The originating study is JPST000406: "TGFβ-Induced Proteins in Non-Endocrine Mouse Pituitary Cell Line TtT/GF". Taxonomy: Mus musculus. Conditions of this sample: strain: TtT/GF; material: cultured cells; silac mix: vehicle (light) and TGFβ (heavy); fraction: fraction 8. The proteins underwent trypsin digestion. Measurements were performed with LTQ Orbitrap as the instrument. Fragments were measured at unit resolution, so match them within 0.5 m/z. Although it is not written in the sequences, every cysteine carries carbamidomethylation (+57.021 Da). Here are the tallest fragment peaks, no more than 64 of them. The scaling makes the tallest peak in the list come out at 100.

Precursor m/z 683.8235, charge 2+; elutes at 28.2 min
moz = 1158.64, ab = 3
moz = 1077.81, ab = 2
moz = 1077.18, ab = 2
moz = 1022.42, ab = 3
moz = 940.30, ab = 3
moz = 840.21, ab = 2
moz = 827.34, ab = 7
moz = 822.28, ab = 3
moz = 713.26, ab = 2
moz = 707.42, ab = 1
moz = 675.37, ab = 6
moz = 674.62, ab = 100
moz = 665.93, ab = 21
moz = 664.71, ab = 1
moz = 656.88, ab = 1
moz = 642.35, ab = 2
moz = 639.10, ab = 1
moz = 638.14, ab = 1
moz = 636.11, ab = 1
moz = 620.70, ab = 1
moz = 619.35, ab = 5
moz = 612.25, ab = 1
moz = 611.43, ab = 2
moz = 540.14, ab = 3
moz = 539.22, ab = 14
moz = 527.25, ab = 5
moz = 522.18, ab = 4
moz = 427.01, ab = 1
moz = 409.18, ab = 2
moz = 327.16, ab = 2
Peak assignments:
327.16 → y3
527.25 → y5
713.26 → y7
827.34 → y8
940.30 → y9
539.22 → y10^2+
619.35 → y11^2+
427.01 → b3
540.14 → b4
840.21 → b7
522.18 → b4-H2O
822.28 → b7-H2O
1022.42 → b9-H2O
674.62 → p-H2O^2+
Shortlist:
- ECHLNADTVSSK[+6.0201], 0.99
Formula: C48[13C]6H89N17O22S
Calculated monoisotopic mass: 1365.6290 Da
Explained intensity: 76%
Backbone bonds with an ion: 7 of 11
Protein: AP-2 complex subunit beta (Ap2b1, Q9DBG3)
Location: 856-867
Taxon: Mus musculus
Precursor neutral mass: 1365.632 Da
Residues whose order the peaks leave open: A6-D7, T8-V9, S10-K12